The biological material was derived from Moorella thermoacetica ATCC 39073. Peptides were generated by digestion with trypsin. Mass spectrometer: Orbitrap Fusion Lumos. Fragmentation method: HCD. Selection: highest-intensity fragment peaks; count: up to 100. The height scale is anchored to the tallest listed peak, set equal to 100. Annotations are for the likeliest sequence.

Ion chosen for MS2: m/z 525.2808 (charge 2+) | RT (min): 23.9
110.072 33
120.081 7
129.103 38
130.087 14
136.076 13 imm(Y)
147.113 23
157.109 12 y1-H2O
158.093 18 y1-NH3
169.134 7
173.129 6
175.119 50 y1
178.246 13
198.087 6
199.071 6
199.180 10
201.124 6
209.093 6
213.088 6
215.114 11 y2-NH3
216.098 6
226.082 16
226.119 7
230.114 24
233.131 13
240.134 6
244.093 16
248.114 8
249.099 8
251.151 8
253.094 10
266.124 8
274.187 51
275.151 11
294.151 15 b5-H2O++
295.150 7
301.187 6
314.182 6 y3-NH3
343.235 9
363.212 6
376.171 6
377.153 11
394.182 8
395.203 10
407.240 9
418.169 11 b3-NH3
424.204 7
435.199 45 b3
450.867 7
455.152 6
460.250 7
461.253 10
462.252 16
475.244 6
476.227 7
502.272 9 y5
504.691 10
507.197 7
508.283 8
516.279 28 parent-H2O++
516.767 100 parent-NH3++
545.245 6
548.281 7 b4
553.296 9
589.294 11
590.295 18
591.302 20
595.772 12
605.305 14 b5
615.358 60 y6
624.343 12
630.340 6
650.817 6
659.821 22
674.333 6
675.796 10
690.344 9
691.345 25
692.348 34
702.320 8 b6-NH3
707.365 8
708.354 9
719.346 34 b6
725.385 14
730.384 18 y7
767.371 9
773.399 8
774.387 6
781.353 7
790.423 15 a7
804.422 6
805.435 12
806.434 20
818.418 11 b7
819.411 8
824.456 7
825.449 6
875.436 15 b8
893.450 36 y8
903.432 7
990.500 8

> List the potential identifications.
RYDLGNVGR
Reliability: 0.99

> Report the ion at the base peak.
m/z 516.767 is parent-NH3++: the whole peptide after loss of ammonia.

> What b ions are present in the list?
b3, b4, b5, b6, b7 and b8.

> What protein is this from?
DNA-directed RNA polymerase subunit beta (rpoB, Q2RFN9), residues 262 to 270; it is shared, with other genes numbering 1.

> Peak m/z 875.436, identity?
m/z 875.436, ion b8, the first 8 residues (RYDLGNVG), charge 1+.